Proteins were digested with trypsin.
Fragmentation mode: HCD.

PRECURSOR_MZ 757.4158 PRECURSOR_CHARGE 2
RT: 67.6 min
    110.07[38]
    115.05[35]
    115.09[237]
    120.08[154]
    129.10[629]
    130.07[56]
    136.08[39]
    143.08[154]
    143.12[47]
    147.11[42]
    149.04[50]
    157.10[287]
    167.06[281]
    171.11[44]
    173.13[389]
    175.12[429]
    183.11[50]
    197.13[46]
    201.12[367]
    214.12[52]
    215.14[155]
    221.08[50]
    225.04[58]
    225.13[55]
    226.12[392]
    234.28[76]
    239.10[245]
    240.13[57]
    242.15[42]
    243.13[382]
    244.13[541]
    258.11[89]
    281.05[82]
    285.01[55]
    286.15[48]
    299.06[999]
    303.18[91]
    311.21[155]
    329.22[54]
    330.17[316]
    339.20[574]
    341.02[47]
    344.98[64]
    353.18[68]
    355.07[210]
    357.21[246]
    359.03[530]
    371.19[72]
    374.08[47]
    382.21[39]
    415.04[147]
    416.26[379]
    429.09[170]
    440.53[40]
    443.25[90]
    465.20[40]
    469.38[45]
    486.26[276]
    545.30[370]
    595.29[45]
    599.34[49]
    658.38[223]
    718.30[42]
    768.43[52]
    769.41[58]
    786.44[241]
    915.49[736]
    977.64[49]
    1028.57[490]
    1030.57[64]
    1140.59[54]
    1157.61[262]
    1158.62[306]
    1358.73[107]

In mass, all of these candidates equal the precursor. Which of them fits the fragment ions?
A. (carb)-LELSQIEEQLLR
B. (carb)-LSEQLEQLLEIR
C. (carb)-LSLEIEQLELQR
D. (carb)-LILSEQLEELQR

Choice C, (carb)-LSLEIEQLELQR. Number of matched b and y ions: 5 for A, 3 for B, 14 for C and 7 for D.

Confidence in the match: 99%
Peak identities:
m/z 129.10: a(1)
m/z 157.10: b(1)
m/z 173.13: internal-SL-CO
m/z 175.12: y(1)
m/z 183.11: internal-SL-H2O
m/z 201.12: internal-SL
m/z 215.14: internal-LE-CO
m/z 225.13: internal-LE-H2O
m/z 226.12: b(2)-H2O
m/z 242.15: internal-QL
m/z 243.13: internal-LE
m/z 244.13: b(2)
m/z 258.11: internal-EQ
m/z 286.15: y(2)-NH3
m/z 303.18: y(2)
m/z 329.22: a(3)
m/z 330.17: internal-SLE
m/z 339.20: b(3)-H2O
m/z 353.18: internal-IEQ-H2O
m/z 357.21: b(3)
m/z 371.19: internal-IEQ
m/z 416.26: y(3)
m/z 443.25: internal-SLEI
m/z 486.26: b(4)
m/z 545.30: y(4)
m/z 599.34: b(5)
m/z 658.38: y(5)
m/z 768.43: y(6)-H2O
m/z 769.41: y(6)-NH3
m/z 786.44: y(6)
m/z 915.49: y(7)
m/z 1028.57: y(8)
m/z 1140.59: y(9)-NH3
m/z 1157.61: y(9)
m/z 1158.62: y(9) iso1